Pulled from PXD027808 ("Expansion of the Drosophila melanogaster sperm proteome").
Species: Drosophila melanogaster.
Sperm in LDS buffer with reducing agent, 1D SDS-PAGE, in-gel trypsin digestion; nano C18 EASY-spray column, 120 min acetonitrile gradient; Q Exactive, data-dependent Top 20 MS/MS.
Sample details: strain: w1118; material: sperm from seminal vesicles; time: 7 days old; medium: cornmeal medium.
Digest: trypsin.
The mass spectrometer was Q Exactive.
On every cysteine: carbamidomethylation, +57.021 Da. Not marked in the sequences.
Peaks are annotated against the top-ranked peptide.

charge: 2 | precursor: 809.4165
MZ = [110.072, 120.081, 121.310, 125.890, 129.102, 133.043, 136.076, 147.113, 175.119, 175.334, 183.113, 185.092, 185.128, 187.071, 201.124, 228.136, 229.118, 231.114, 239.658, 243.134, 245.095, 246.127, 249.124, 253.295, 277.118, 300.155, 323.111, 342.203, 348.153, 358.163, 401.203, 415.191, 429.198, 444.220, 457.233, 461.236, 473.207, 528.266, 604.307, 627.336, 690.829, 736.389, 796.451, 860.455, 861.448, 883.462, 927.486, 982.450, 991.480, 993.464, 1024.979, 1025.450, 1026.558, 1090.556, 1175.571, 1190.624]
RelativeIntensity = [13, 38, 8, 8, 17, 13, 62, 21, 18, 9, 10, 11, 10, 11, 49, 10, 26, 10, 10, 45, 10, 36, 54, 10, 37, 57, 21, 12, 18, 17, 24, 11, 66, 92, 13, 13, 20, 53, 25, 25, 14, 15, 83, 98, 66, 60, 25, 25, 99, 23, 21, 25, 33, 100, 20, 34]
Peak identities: 1090.556 = y10+; 860.455 = y8+; 796.451 = y8-CH4SO+; 429.198 = b4+; 300.155 = b3+; 528.266 = b5+; 1026.558 = y10-CH4SO+; 627.336 = b6+; 401.203 = a4+; 147.113 = y1+; 473.207 = int. PM(ox)ID; 129.102 = y1-H2O+; 358.163 = int. DLE; 342.203 = int. LEV; 187.071 = b2+
Top candidate: ADLEVVMPM(ox)IDAAVK, near certain
PTMs: oxidation on M9; Chemical formula: C70H120N16O23S2; Calculated mass: 1616.8154 Da; Intensity explained: 36%; Cleavages seen: 7 of 14